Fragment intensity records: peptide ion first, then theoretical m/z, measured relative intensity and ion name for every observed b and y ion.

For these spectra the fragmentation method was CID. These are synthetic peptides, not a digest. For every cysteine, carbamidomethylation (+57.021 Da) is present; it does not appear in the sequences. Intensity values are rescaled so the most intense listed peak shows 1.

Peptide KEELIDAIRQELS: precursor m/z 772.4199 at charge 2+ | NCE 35
<peaks>
1. [258.145] 0.04 (b2)
2. [373.214] 0.01 (y6²⁺)
3. [387.187] 0.02 (b3)
4. [456.755] 0.02 (b8²⁺)
5. [466.246] 0.02 (y8²⁺)
6. [476.235] 0.01 (y4)
7. [500.271] 0.04 (b4)
8. [534.806] 0.03 (b9²⁺)
9. [579.330] 0.02 (y10²⁺)
10. [598.835] 0.07 (b10²⁺)
11. [613.356] 0.16 (b5)
12. [632.336] 0.24 (y5)
13. [663.357] 0.62 (b11²⁺)
14. [708.372] 0.04 (y12²⁺)
15. [719.899] 1.00 (b12²⁺)
16. [728.383] 0.39 (b6)
17. [745.420] 0.30 (y6)
18. [799.420] 0.05 (b7)
19. [816.457] 0.43 (y7)
20. [912.504] 0.16 (b8)
21. [931.484] 0.46 (y8)
22. [1044.568] 0.22 (y9)
23. [1068.605] 0.08 (b9)
24. [1157.652] 0.10 (y10)
25. [1196.663] 0.03 (b10)
26. [1286.695] 0.11 (y11)
27. [1325.706] 0.03 (b11)
28. [1415.738] 0.12 (y12)
</peaks>

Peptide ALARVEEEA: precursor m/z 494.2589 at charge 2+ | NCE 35
<peaks>
1. [185.128] 0.07 (b2)
2. [219.098] 0.05 (y2)
3. [256.166] 0.01 (b3)
4. [348.140] 0.06 (y3)
5. [385.214] 0.08 (b7²⁺)
6. [412.267] 0.05 (b4)
7. [449.735] 1.00 (b8²⁺)
8. [458.740] 0.05 (y8²⁺)
9. [477.183] 0.08 (y4)
10. [511.335] 0.07 (b5)
11. [576.251] 0.03 (y5)
12. [640.378] 0.24 (b6)
13. [732.352] 0.03 (y6)
14. [769.420] 0.28 (b7)
15. [803.389] 0.16 (y7)
16. [898.463] 0.08 (b8)
</peaks>

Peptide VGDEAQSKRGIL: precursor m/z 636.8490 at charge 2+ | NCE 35
<peaks>
1. [245.186] 0.05 (y2)
2. [272.124] 0.10 (b3)
3. [302.207] 0.05 (y3)
4. [337.221] 0.01 (y6²⁺)
5. [401.167] 0.09 (b4)
6. [408.198] 0.03 (b8²⁺)
7. [436.769] 0.31 (y8²⁺)
8. [458.309] 0.21 (y4)
9. [472.204] 0.09 (b5)
10. [486.249] 0.11 (b9²⁺)
11. [501.291] 1.00 (y9²⁺)
12. [514.760] 0.07 (b10²⁺)
13. [558.804] 0.31 (y10²⁺)
14. [571.302] 0.85 (b11²⁺)
15. [586.404] 0.12 (y5)
16. [587.315] 0.29 (y11²⁺)
17. [600.262] 0.23 (b6)
18. [673.436] 0.36 (y6)
19. [687.294] 0.03 (b7)
20. [801.494] 0.33 (y7)
21. [815.389] 0.04 (b8)
22. [872.531] 0.33 (y8)
23. [971.490] 0.04 (b9)
24. [1001.574] 0.05 (y9)
25. [1028.512] 0.01 (b10)
26. [1173.622] 0.01 (y11)
</peaks>

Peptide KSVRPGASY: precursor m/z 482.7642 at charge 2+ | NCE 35
<peaks>
1. [182.081] 0.08 (y1)
2. [216.134] 0.02 (b2)
3. [269.113] 0.11 (y2)
4. [313.193] 0.01 (b6²⁺)
5. [315.203] 0.01 (b3)
6. [325.666] 0.05 (y6²⁺)
7. [340.150] 0.02 (y3)
8. [348.711] 0.04 (b7²⁺)
9. [375.201] 0.15 (y7²⁺)
10. [392.227] 0.22 (b8²⁺)
11. [471.304] 0.17 (b4)
12. [494.225] 0.20 (y5)
13. [568.357] 0.01 (b5)
14. [650.326] 0.27 (y6)
15. [696.415] 0.08 (b7)
16. [749.394] 0.23 (y7)
17. [783.447] 0.04 (b8)
18. [836.426] 1.00 (y8)
</peaks>

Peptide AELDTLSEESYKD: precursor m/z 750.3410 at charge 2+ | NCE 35
<peaks>
1. [262.140] 0.14 (y2)
2. [314.171] 0.07 (b3)
3. [425.203] 0.13 (y3)
4. [429.198] 0.11 (b4)
5. [485.722] 0.01 (y8²⁺)
6. [512.235] 0.34 (y4)
7. [530.246] 0.17 (b5)
8. [536.246] 0.02 (y9²⁺)
9. [593.759] 0.01 (y10²⁺)
10. [641.278] 0.45 (y5)
11. [643.330] 0.59 (b6)
12. [650.301] 0.48 (y11²⁺)
13. [683.822] 0.22 (b12²⁺)
14. [714.822] 0.05 (y12²⁺)
15. [730.362] 0.19 (b7)
16. [770.320] 0.25 (y6)
17. [857.352] 1.00 (y7)
18. [859.404] 0.18 (b8)
19. [970.436] 0.39 (y8)
20. [988.447] 0.25 (b9)
21. [1071.484] 0.27 (y9)
22. [1075.479] 0.11 (b10)
23. [1186.511] 0.32 (y10)
24. [1238.542] 0.37 (b11)
25. [1299.595] 0.27 (y11)
</peaks>

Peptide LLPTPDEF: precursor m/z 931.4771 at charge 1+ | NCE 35
<peaks>
1. [507.209] 0.34 (y4)
2. [522.329] 0.01 (b5)
3. [608.256] 0.01 (y5)
4. [705.309] 1.00 (y6)
5. [766.398] 0.09 (b7)
6. [818.393] 0.01 (y7)
</peaks>

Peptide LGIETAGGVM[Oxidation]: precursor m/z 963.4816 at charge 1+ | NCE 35
<peaks>
1. [379.165] 0.07 (y4)
2. [413.239] 0.03 (b4)
3. [450.202] 0.13 (y5)
4. [551.249] 0.18 (y6)
5. [585.324] 0.16 (b6)
6. [642.346] 0.07 (b7)
7. [680.292] 0.10 (y7)
8. [699.367] 0.15 (b8)
9. [793.376] 0.05 (y8)
10. [798.436] 1.00 (b9)
11. [850.398] 0.02 (y9)
</peaks>

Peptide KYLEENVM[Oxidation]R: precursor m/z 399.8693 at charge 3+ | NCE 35
<peaks>
1. [175.119] 0.07 (y1)
2. [211.115] 0.09 (y3²⁺)
3. [268.136] 0.16 (y4²⁺)
4. [292.166] 0.04 (b2)
5. [322.154] 1.00 (y2)
6. [332.658] 0.16 (y5²⁺)
7. [389.193] 0.71 (b6²⁺)
8. [405.250] 0.12 (b3)
9. [421.223] 0.23 (y3)
10. [438.727] 0.34 (b7²⁺)
11. [453.721] 0.06 (y7²⁺)
12. [512.244] 0.03 (b8²⁺)
13. [534.292] 0.17 (b4)
14. [535.266] 0.29 (y4)
15. [663.335] 0.09 (b5)
16. [664.308] 0.04 (y5)
17. [777.378] 0.14 (b6)
</peaks>

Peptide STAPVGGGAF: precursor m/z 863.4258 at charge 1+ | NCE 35
<peaks>
1. [408.188] 0.04 (y5)
2. [456.245] 0.05 (b5)
3. [513.267] 0.03 (b6)
4. [570.288] 0.04 (b7)
5. [604.309] 1.00 (y7)
6. [627.310] 0.07 (b8)
7. [675.346] 0.29 (y8)
8. [698.347] 0.32 (b9)
9. [776.394] 0.02 (y9)
</peaks>

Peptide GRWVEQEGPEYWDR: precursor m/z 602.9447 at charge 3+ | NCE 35
<peaks>
1. [175.119] 0.03 (y1)
2. [214.130] 0.01 (b2)
3. [290.146] 0.08 (y2)
4. [314.664] 0.04 (b5²⁺)
5. [320.148] 0.04 (y4²⁺)
6. [378.693] 0.11 (b6²⁺)
7. [384.669] 0.01 (y5²⁺)
8. [400.209] 0.01 (b3)
9. [433.196] 1.00 (y6²⁺)
10. [443.214] 0.26 (b7²⁺)
11. [461.706] 0.64 (y7²⁺)
12. [471.725] 0.44 (b8²⁺)
13. [476.225] 0.36 (y3)
14. [499.278] 0.12 (b4)
15. [520.251] 0.06 (b9²⁺)
16. [526.228] 0.14 (y8²⁺)
17. [584.773] 0.23 (b10²⁺)
18. [590.257] 0.20 (y9²⁺)
19. [628.320] 0.20 (b5)
20. [639.289] 0.31 (y4)
21. [654.778] 0.07 (y10²⁺)
22. [666.304] 0.45 (b11²⁺)
23. [704.312] 0.03 (y11²⁺)
24. [756.379] 0.12 (b6)
25. [759.344] 0.22 (b12²⁺)
26. [768.331] 0.08 (y5)
27. [797.352] 0.04 (y12²⁺)
28. [816.857] 0.11 (b13²⁺)
29. [865.384] 0.55 (y6)
30. [875.403] 0.03 (y13²⁺)
31. [885.421] 0.34 (b7)
32. [922.405] 0.32 (y7)
33. [942.443] 0.41 (b8)
34. [1051.448] 0.11 (y8)
35. [1168.538] 0.02 (b10)
</peaks>

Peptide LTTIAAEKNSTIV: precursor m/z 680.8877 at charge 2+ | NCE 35
<peaks>
1. [215.139] 0.05 (b2)
2. [231.170] 0.08 (y2)
3. [316.187] 0.02 (b3)
4. [332.218] 0.02 (y3)
5. [429.271] 0.05 (b4)
6. [466.756] 0.08 (y9²⁺)
7. [471.766] 0.02 (b9²⁺)
8. [500.308] 0.13 (b5)
9. [515.282] 0.05 (b10²⁺)
10. [533.293] 0.03 (y5)
11. [565.806] 0.54 (b11²⁺)
12. [571.345] 0.13 (b6)
13. [573.822] 0.07 (y11²⁺)
14. [622.348] 1.00 (b12²⁺)
15. [624.346] 0.05 (y12²⁺)
16. [661.388] 0.16 (y6)
17. [700.388] 0.15 (b7)
18. [790.430] 0.20 (y7)
19. [828.483] 0.07 (b8)
20. [861.468] 0.28 (y8)
21. [932.505] 0.21 (y9)
22. [942.525] 0.07 (b9)
23. [1029.557] 0.13 (b10)
24. [1045.589] 0.03 (y10)
25. [1130.605] 0.56 (b11)
26. [1146.636] 0.05 (y11)
27. [1243.689] 0.03 (b12)
</peaks>

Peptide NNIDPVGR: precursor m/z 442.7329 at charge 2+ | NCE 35
<peaks>
1. [175.119] 0.03 (y1)
2. [214.634] 0.01 (y4²⁺)
3. [229.093] 0.45 (b2)
4. [232.140] 0.06 (y2)
5. [272.148] 0.01 (y5²⁺)
6. [328.690] 0.02 (y6²⁺)
7. [342.177] 0.60 (b3)
8. [385.711] 0.10 (y7²⁺)
9. [428.262] 0.47 (y4)
10. [457.204] 0.13 (b4)
11. [543.289] 1.00 (y5)
12. [653.325] 0.02 (b6)
13. [656.373] 0.62 (y6)
14. [710.347] 0.02 (b7)
</peaks>